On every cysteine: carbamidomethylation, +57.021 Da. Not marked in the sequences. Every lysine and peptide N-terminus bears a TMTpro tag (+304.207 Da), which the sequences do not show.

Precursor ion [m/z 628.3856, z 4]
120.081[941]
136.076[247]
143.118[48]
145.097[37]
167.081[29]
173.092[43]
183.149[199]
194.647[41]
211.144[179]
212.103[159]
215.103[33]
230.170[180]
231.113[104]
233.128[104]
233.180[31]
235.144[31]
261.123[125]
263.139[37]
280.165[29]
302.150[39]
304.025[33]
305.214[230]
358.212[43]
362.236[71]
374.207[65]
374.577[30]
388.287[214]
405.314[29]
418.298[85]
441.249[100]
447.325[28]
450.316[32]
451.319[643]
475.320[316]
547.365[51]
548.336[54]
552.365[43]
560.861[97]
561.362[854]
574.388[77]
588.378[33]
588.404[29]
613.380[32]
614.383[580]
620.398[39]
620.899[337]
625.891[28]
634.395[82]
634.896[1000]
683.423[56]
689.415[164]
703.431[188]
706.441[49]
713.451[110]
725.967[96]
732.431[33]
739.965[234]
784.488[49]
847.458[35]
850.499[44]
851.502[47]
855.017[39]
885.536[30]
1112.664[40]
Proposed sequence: GLVDKFPLFTAVYK (confidence 99%)
Elemental formula: C103[13C]21H195N19[15N]6O28 | Theoretical neutral mass: 2509.5130 Da | Cleavages seen: 13 of 13 | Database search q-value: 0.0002 | Protein match: Glycerol-3-phosphate dehydrogenase [NAD(+)], cytoplasmic (Gpd1, O35077) | Neutral mass: 2509.513 Da | Order not shown by the fragments: none
Peak assignments:
  120.08 imm(F)
  136.08 imm(Y)
  145.10 internal-TA-CO
  173.09 internal-TA
  183.15 internal-PL-CO
  211.14 internal-PL
  215.10 internal-VD
  235.14 internal-VY-CO
  263.14 internal-VY
  305.21 tag ion
  358.21 internal-FPL
  362.24 b_1
  447.33 a_2
  451.32 y_1
  475.32 b_2
  548.34 internal-DK
  561.36 b_5++
  574.39 b_3
  614.38 y_2
  625.89 b_6-H2O++
  634.90 b_6++
  683.42 b_7++
  689.42 b_4
  713.45 y_3
  739.97 b_8++
  784.49 y_4
  855.02 b_10-H2O++
  885.54 y_5
Probable second peptide in the scan: LGLDFPNLPYLIDGSHK, charge 4, m/z 627.61; its peaks: y_2 588.38, b_3 588.40, b_4 703.43, y_4 732.43, y_5 847.46, b_5 850.50

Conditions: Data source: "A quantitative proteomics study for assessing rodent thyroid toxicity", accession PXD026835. Sample species: Rattus norvegicus. Conditions of this sample: strain: Wistar (RjHan:WI), male; material: liver; fraction: 1. Protease: trypsin. For these measurements the instrument was Q Exactive HF and fragmentation was done by HCD.